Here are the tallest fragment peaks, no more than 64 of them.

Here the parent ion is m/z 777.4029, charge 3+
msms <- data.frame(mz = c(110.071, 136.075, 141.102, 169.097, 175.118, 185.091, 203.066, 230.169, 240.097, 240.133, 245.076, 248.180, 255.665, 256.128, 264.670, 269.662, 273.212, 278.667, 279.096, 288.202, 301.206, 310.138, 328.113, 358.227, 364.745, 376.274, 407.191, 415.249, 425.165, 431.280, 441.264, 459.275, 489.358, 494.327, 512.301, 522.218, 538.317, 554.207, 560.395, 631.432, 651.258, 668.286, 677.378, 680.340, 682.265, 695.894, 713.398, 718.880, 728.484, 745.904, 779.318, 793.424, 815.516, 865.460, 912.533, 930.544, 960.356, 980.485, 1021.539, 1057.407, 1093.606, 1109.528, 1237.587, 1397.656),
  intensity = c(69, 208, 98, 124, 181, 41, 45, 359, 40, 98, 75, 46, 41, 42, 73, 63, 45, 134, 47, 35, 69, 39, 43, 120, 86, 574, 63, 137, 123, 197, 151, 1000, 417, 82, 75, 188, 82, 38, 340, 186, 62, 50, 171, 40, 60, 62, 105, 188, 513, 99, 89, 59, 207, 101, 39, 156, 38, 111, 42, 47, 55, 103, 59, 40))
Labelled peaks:
  376.274 y_1 +K[+229.1629]
  489.358 y_2 +L
  560.395 y_3 +A
  631.432 y_4 +A
  728.484 y_5 +P
  364.745 y_5^2+
  815.516 y_6 +S
  930.544 y_7 +D
  1093.606 y_8 +Y
  301.206 b_1 +[+229.1629]-A
  358.227 b_2 +G
  459.275 b_3 +T
  865.460 b_7
  980.485 b_8 +D
  1109.528 b_9 +E
  1237.587 b_10 +Q
  912.533 y_7-H2O
  441.264 b_3-H2O
  538.317 b_4-H2O
  273.212 a_1
  431.280 a_3
  141.102 internal PA-CO
  169.097 internal PA
  185.091 internal SP
  203.066 internal DS
  240.133 internal PAA
  245.076 internal DE
  256.128 internal GTP
  279.096 internal YD
  310.138 internal PPD
  328.113 internal PDD
  407.191 internal PPPD
  425.165 internal PPDD
  522.218 internal PPPDD
  554.207 internal PPDDE
  651.258 internal PPPDDE
  682.265 internal PPDDEQ
  136.075 immonium Y
  230.169 tag ion
Candidate: [+229.1629]-AGTPPPDDEQYDSPAALK[+229.1629]
P(correct): 99%
Mods: a TMT 6/10/11-plex tag on the N-terminus and a TMT 6/10/11-plex tag on K18
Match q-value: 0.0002
Source protein: Central pair complex 1 (CPC1, Q6J4H1)
Location: 1731-1748
Taxon: Chlamydomonas reinhardtii
Observed mass: 2329.187 Da
Stretches of unproven order: P4-D7

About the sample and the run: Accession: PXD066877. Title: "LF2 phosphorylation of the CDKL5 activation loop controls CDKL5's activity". Sample species: Chlamydomonas reinhardtii. The protease used was trypsin. Fragmentation technique: HCD.